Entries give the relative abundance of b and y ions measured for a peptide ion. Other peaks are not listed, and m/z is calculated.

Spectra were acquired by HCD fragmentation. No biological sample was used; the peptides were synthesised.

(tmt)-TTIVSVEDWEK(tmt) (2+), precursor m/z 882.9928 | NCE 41
331.218:509 "b1"; 376.276:569 "y1"; 432.266:999 "b2"; 505.318:240 "y2"; 545.350:689 "b3"; 644.418:420 "b4";
691.398:470 "y3"; 731.450:340 "b5"; 806.425:120 "y4"; 830.518:50 "b6"; 935.467:80 "y5"; 959.561:60 "b7";
1034.536:40 "y6"; 1074.588:170 "b8"; 1121.568:100 "y7"; 1220.636:50 "y8"; 1260.667:10 "b9"; 1333.720:20 "y9";
1434.768:10 "y10"

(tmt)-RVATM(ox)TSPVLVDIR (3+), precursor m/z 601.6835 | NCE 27
175.119:55 "y1"; 288.203:999 "y2"; 402.734:19 "b5 2+"; 406.255:37 "y7 2+"; 496.773:111 "b7 2+"; 594.834:111 "b9 2+";
615.382:37 "y5"; 651.376:92 "b10 2+"; 700.910:19 "b11 2+"; 758.424:592 "b12 2+"; 811.504:74 "y7"

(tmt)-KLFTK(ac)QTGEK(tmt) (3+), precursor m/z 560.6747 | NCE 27
281.674:10 "y3 2+"; 332.197:50 "y4 2+"; 360.236:20 "b4 2+"; 376.276:470 "y1"; 396.227:40 "y5 2+"; 445.289:180 "b5 2+";
471.349:230 "b2"; 481.279:100 "y6 2+"; 505.318:210 "y2"; 509.318:140 "b6 2+"; 531.803:60 "y7 2+"; 562.340:999 "y3";
588.353:30 "b8 2+"; 618.418:380 "b3"; 663.387:759 "y4"; 719.465:270 "b4"; 791.446:300 "y5"; 889.571:160 "b5";
1017.629:30 "b6"

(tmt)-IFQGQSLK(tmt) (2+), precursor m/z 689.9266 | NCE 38
343.254:999 "b1"; 376.276:733 "y1"; 489.360:233 "y2"; 490.323:466 "b2"; 576.392:400 "y3"; 618.381:366 "b3";
675.403:200 "b4"; 704.450:133 "y4"; 761.472:566 "y5"; 803.461:233 "b5"; 889.530:266 "y6"; 890.493:266 "b6";
1003.577:100 "b7"; 1036.599:666 "y7"

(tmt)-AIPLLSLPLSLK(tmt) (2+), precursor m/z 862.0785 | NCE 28
301.207:190 "b1"; 376.276:110 "y1"; 414.291:999 "b2"; 489.360:40 "y2"; 576.392:60 "y3"; 624.428:70 "b4";
655.436:100 "y10 2+"; 711.979:50 "y11 2+"; 737.512:140 "b5"; 786.529:330 "y5"; 824.544:100 "b6"; 899.613:80 "y6";
937.628:150 "b7"; 986.645:100 "y7"; 1099.729:30 "y8"; 1147.765:10 "b9"; 1309.866:320 "y10"; 1347.881:10 "b11";
1422.950:20 "y11"

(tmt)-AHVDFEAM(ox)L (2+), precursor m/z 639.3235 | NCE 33
132.102:30 "y1"; 279.137:260 "y2"; 301.207:80 "b1"; 326.684:340 "b4 2+"; 350.174:70 "y3"; 400.219:180 "b5 2+";
438.266:140 "b2"; 464.740:849 "b6 2+"; 500.258:999 "b7 2+"; 537.335:180 "b3"; 573.776:140 "b8 2+"; 652.362:360 "b4";
799.430:130 "b5"; 928.473:300 "b6"; 999.510:170 "b7"

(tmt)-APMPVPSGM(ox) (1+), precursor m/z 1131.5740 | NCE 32
166.053:10 "y1"; 223.075:40 "y2"; 301.207:460 "b1"; 310.107:30 "y3"; 398.260:120 "b2"; 407.159:549 "y4";
506.228:10 "y5"; 529.301:769 "b3"; 603.281:150 "y6"; 626.353:130 "b4"; 725.422:999 "b5"; 734.321:20 "y7";
831.374:130 "y8"; 909.507:50 "b7"; 966.528:90 "b8"

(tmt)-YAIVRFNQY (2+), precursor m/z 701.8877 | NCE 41
182.081:60 "y1"; 393.234:330 "b1"; 416.766:130 "b5 2+"; 464.271:649 "b2"; 490.300:20 "b6 2+"; 547.321:50 "b7 2+";
577.355:999 "b3"; 611.351:30 "b8 2+"; 676.423:360 "b4"; 727.352:70 "y5"; 826.421:80 "y6"; 939.505:120 "y7";
979.593:20 "b6"; 1010.542:290 "y8"